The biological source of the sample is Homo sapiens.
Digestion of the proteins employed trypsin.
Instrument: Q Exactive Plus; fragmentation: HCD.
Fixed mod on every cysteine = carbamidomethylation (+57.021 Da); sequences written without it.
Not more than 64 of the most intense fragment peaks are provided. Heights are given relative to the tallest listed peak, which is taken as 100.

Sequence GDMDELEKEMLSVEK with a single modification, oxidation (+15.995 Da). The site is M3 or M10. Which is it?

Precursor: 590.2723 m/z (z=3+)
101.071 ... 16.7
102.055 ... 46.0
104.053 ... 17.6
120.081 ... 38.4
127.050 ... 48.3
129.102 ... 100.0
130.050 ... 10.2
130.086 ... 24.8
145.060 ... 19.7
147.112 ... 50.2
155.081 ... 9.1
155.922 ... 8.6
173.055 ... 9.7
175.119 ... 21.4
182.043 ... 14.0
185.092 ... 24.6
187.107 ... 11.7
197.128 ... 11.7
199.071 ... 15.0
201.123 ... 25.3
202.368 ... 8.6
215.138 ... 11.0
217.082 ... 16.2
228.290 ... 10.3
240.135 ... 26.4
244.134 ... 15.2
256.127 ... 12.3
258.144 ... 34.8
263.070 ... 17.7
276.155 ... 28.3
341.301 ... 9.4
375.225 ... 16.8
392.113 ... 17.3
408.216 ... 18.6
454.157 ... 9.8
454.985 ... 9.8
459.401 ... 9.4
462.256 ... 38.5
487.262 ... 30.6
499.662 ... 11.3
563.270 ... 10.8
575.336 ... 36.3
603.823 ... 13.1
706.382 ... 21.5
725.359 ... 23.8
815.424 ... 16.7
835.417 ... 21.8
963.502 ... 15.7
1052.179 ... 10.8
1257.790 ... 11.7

Fits M3, not M10: y6 at 706.382, y12^2 at 725.359 and y7 at 835.417. Site: M3. Peptide: GDM[Oxidation]DELEKEMLSVEK.

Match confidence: 99%
Annotation: 147.112 = y1, 276.155 = y2, 375.225 = y3, 462.256 = y4, 575.336 = y5, 706.382 = y6, 835.417 = y7, 963.502 = y8, 725.359 = y12^2, 173.055 = b2, 129.102 = y1-18, 130.086 = y1-17, 258.144 = y2-18, 145.060 = a2, 392.113 = internal M[Oxidation]DE, 102.055 = Imm-E, 104.053 = Imm-M